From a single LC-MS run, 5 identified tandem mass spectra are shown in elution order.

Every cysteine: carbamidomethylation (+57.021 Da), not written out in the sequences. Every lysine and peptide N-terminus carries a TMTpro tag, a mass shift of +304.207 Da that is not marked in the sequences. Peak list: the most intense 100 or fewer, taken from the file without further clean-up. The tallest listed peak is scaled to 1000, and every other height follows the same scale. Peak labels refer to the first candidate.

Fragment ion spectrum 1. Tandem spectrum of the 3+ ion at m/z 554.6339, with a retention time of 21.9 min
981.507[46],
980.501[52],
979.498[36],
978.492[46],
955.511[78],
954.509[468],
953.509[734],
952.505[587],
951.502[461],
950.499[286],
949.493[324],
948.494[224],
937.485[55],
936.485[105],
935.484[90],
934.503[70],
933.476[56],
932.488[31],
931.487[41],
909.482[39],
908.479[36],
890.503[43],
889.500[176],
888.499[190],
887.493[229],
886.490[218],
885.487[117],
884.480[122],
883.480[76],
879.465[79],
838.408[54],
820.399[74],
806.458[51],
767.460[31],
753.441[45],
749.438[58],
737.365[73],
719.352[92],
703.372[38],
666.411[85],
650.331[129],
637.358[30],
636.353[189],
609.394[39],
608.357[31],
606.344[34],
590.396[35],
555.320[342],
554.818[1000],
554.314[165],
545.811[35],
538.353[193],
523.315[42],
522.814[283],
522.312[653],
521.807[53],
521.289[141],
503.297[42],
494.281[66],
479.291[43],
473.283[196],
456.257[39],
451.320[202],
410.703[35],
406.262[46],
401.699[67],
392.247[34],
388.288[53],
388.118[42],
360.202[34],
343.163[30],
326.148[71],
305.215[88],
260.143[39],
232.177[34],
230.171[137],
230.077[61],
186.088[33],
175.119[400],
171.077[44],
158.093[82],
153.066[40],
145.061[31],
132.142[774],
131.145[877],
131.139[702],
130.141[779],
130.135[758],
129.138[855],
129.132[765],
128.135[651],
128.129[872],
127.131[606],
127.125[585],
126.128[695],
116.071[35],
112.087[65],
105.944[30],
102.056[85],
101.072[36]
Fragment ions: y1 +K at 451.320; y2 +S at 538.353; y3 +A at 609.394; y4 +G at 666.411; y5 +S at 753.441; b1 +S at 392.247; b2 +E at 521.289; b3 +E at 650.331; b4 +S at 737.365; b5 +T at 838.408; b4-H2O at 719.352; b5-H2O at 820.399; immonium E at 102.056; intact tag at 305.215; reporter ion at 126.128; reporter ion at 127.125; reporter ion at 127.131; reporter ion at 128.129; reporter ion at 128.135; reporter ion at 129.132; reporter ion at 129.138; reporter ion at 130.135; reporter ion at 130.141; reporter ion at 131.139; reporter ion at 131.145; reporter ion at 132.142
Call: SEESTASGASK, 90%
PTMs: only the fixed ones; Calculated mass: 1660.8765 Da; Bond coverage: 10 of 10; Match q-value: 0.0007

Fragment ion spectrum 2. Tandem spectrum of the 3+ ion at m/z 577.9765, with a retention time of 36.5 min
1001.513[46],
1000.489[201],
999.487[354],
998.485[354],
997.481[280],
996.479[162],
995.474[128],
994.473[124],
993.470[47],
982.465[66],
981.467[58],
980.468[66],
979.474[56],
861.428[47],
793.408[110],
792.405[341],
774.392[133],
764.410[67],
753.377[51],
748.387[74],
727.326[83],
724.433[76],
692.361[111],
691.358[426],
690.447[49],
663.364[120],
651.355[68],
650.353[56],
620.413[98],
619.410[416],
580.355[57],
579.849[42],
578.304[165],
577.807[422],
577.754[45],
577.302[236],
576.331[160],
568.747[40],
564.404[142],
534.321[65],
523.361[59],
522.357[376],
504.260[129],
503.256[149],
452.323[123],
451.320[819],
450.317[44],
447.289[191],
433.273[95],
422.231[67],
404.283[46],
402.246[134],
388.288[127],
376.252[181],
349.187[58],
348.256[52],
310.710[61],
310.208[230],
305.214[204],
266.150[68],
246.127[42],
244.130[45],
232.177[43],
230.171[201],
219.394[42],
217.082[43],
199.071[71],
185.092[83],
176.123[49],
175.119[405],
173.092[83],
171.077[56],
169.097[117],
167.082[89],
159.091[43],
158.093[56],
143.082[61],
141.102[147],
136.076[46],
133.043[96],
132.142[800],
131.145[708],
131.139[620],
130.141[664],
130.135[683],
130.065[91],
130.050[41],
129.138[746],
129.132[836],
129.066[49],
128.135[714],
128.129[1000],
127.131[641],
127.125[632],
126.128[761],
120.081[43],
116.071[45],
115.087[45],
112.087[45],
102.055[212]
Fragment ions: y1 +K at 451.320; y2 +L at 564.404; y3 +C at 724.433; b1 +Q at 433.273; b2 +T at 534.321; b3 +E at 663.364; b4 +E at 792.405; b4-H2O at 774.392; b5-H2O at 861.428; a4 at 764.410; immonium E at 102.055; immonium C(cam) at 133.043; intact tag at 305.214; reporter ion at 126.128; reporter ion at 127.125; reporter ion at 127.131; reporter ion at 128.129; reporter ion at 128.135; reporter ion at 129.132; reporter ion at 129.138; reporter ion at 130.135; reporter ion at 130.141; reporter ion at 131.139; reporter ion at 131.145; reporter ion at 132.142; y1 isotope at 452.323; b4 isotope at 793.408
Call: QTEESECLK, 99%
PTMs: only the fixed ones; Calculated mass: 1730.9006 Da; Bond coverage: 7 of 8; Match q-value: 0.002

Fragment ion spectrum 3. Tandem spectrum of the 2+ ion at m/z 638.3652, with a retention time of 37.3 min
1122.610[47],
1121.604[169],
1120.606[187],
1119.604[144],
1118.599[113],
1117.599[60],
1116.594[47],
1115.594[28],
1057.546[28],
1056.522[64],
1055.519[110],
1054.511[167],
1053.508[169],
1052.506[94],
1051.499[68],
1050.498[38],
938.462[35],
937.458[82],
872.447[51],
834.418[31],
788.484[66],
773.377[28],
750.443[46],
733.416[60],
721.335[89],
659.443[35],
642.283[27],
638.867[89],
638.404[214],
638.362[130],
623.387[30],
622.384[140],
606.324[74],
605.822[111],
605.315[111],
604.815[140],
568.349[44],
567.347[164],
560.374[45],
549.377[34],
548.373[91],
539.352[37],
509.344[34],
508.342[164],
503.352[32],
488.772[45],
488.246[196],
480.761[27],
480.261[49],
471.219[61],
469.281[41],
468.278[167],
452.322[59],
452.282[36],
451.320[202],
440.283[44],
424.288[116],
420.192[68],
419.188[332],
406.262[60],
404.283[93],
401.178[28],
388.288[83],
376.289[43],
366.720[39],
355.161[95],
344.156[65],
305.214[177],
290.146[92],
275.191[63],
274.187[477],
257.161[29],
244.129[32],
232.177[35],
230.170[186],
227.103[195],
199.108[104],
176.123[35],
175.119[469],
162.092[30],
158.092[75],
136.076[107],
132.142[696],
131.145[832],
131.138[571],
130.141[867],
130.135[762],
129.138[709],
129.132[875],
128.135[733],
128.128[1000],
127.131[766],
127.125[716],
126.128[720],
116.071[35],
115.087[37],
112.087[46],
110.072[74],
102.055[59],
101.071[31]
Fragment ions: y1 +R at 175.119; y4 +PSE at 488.246; y7 +GVE at 773.377; y8 +V at 872.447; b1 +V at 404.283; b2 +V at 503.352; b3 +G at 560.374; b4 +V at 659.443; b5 +E at 788.484; y1-NH3 at 158.092; y4-NH3 at 471.219; a1 at 376.289; p++ at 638.362; immonium E at 102.055; immonium R-NH3 at 112.087; intact tag at 305.214; reporter ion at 126.128; reporter ion at 127.125; reporter ion at 127.131; reporter ion at 128.128; reporter ion at 128.135; reporter ion at 129.132; reporter ion at 129.138; reporter ion at 130.135; reporter ion at 130.141; reporter ion at 131.138; reporter ion at 131.145; reporter ion at 132.142; y1 isotope at 176.123; p++ isotope at 638.867
Call: VVGVEPSER, 98%
PTMs: only the fixed ones; Calculated mass: 1274.7155 Da; Bond coverage: 6 of 8; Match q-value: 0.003; Species: Arabidopsis thaliana

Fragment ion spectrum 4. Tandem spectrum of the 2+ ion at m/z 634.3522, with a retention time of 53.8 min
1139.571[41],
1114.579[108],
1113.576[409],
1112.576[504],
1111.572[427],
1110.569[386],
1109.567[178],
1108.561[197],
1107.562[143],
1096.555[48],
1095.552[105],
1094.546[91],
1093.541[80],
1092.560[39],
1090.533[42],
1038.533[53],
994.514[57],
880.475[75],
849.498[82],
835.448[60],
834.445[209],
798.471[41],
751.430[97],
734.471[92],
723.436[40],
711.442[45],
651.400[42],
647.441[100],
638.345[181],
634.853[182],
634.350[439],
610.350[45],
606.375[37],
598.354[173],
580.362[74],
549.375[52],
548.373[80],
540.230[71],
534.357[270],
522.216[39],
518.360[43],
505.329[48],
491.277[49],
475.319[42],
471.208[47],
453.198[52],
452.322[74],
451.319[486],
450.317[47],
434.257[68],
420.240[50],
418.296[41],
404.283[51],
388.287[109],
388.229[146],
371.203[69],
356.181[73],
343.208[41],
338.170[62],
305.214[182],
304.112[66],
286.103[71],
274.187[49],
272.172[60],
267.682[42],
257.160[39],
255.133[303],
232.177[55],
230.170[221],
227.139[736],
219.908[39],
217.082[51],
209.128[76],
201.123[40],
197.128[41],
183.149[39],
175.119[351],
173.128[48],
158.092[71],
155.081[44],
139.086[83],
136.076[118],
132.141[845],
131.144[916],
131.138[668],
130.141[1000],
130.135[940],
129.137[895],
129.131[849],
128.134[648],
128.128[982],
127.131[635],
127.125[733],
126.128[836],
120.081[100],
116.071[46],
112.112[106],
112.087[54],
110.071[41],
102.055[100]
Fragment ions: y1 +R at 175.119; y2 +V at 274.187; y3 +N at 388.229; y7 at 834.445; b1 +E at 434.257; b2 +G at 491.277; b3 +F at 638.345; b4 +I at 751.430; b5 +E at 880.475; b6 +N at 994.514; y1-NH3 at 158.092; y2-NH3 at 257.160; y3-NH3 at 371.203; a3 at 610.350; a4 at 723.436; p++ at 634.350; immonium E at 102.055; immonium R-NH3 at 112.087; immonium F at 120.081; intact tag at 305.214; reporter ion at 126.128; reporter ion at 127.125; reporter ion at 127.131; reporter ion at 128.128; reporter ion at 128.134; reporter ion at 129.131; reporter ion at 129.137; reporter ion at 130.135; reporter ion at 130.141; reporter ion at 131.138; reporter ion at 131.144; reporter ion at 132.141; p++ isotope at 634.853; y7 isotope at 835.448
Call: EGFIENVR, 99%
PTMs: only the fixed ones; Calculated mass: 1266.6893 Da; Bond coverage: 7 of 7; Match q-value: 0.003; Species: Arabidopsis thaliana

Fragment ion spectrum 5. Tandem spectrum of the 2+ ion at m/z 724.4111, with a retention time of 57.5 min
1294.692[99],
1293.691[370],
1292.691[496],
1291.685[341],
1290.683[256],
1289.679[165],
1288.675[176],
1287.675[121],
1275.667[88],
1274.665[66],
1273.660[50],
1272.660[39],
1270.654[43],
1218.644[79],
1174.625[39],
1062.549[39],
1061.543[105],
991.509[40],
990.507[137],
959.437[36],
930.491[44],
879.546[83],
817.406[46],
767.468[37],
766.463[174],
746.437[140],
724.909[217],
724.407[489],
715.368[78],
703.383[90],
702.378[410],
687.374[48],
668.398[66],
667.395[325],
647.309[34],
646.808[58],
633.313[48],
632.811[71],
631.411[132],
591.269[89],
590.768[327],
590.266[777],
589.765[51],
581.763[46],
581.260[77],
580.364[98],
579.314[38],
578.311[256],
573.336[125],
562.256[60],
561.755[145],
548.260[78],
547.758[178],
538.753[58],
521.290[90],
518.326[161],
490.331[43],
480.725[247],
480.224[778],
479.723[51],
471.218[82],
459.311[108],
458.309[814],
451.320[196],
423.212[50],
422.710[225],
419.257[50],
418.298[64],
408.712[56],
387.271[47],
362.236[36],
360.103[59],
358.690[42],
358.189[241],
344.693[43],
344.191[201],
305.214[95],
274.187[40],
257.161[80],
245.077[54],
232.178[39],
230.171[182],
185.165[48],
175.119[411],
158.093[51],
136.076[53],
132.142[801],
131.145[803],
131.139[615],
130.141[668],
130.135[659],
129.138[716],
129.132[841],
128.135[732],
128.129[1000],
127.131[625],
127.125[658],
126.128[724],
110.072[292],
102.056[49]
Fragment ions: y1 +R at 175.119; y2 +V at 274.187; y3 +L at 387.271; y4 +A at 458.309; y5 +D at 573.336; y6 +E at 702.378; y7 +D at 817.406; y8 +I at 930.491; b1 +G at 362.236; b2 +G at 419.257; b3 +V at 518.326; b4 +I at 631.411; b5 +D at 746.437; b7 +ED at 990.507; b8 +A at 1061.543; b9 +L at 1174.625; y1-NH3 at 158.093; y2-NH3 at 257.161; a3 at 490.331; p++ at 724.407; internal-DED at 360.103; immonium E at 102.056; intact tag at 305.214; reporter ion at 126.128; reporter ion at 127.125; reporter ion at 127.131; reporter ion at 128.129; reporter ion at 128.135; reporter ion at 129.132; reporter ion at 129.138; reporter ion at 130.135; reporter ion at 130.141; reporter ion at 131.139; reporter ion at 131.145; reporter ion at 132.142; y4 isotope at 459.311; y6 isotope at 703.383; p++ isotope at 724.909; b7 isotope at 991.509; b8 isotope at 1062.549
Call: GGVIDEDALVR, 99%
PTMs: only the fixed ones; Calculated mass: 1446.8003 Da; Bond coverage: 10 of 10; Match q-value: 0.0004

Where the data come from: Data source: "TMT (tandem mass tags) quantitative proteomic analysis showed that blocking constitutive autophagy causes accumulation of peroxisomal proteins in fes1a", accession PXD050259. The sample is from Arabidopsis thaliana. The sample: material: seedlings; medium: MS solid medium. Protease: trypsin. Fragmentation by HCD; spectra measured on Q Exactive HF.